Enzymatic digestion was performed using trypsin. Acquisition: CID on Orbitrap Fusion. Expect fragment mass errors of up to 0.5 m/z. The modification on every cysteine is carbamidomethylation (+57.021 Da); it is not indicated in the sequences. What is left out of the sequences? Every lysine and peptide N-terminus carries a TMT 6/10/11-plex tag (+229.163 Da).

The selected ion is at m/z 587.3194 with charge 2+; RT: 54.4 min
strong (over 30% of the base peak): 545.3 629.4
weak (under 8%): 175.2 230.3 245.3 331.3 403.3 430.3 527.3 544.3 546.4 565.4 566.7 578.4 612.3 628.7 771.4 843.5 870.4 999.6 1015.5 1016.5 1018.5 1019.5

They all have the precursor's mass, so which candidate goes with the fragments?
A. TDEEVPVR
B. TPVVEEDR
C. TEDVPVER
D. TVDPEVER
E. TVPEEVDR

D = TVDPEVER.

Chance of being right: 0.99
Matched peaks:
- b3, 545.3
- y5, 629.4
- b5, 771.4
- y3, 403.3
- b3 13C, 546.4
- b7, 999.6
- precursor-H2O^2+, 578.4
- b6, 870.4
- y1, 175.2
- b2, 430.3
- b1, 331.3
- b3-H2O, 527.3